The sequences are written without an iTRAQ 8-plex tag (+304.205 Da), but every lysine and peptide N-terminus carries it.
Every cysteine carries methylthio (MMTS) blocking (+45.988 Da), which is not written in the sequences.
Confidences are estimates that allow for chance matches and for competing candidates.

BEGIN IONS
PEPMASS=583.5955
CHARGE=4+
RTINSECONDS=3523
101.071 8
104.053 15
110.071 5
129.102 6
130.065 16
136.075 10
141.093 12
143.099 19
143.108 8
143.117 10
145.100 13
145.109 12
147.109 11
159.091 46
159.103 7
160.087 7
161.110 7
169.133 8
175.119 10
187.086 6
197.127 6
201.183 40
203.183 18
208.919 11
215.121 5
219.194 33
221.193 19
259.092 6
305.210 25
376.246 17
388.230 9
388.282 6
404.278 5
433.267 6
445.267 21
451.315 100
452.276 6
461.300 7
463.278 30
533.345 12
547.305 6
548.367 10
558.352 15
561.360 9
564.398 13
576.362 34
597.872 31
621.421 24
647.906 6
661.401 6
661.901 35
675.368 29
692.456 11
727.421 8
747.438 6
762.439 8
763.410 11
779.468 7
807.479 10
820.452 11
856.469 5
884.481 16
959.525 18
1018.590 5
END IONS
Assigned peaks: {"451.315": "y(1)+", "159.091": "imm(W)", "661.901": "b(6)++", "576.362": "b(3)+", "597.872": "b(5)++", "463.278": "b(2)+", "305.210": "cleaved tag", "621.421": "y(3)+", "445.267": "b(2)-H2O+", "376.246": "b(1)+", "884.481": "b(11)++", "558.352": "b(3)-H2O+", "104.053": "imm(M)", "564.398": "y(2)+", "692.456": "y(4)+", "820.452": "b(9)++", "548.367": "a(3)+", "807.479": "y(5)+", "561.360": "internal KQ", "727.421": "b(7)++", "101.071": "imm(Q)", "762.439": "b(4)+", "747.438": "internal WKQ"}
Hits:
#1 ASIWKQMADAGIK (firm)
Formula: C84[13C]21H175N26[15N]3O27S
Theoretical neutral mass: 2330.3549 Da
Precursor mass error: -0.8 ppm
Bond coverage: 12 of 12
Measured neutral mass: 2330.353 Da

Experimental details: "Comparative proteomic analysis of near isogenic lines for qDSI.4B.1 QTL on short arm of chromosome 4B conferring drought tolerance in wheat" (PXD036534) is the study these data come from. Sampled organism(s): Triticum aestivum. Near-isogenic wheat lines differing at the drought tolerance QTL qDSI.4B.1 on chromosome 4BS (tolerant versus susceptible isolines) were grown under well-watered or drought stress conditions, and flag leaves were sampled 7 days after anthesis. Leaf proteomes were compared by iTRAQ 8-plex labelling to find proteins behind the tolerance, with three biological replicates. Digestion was done with trypsin. Mass spectrometer: Q Exactive HF.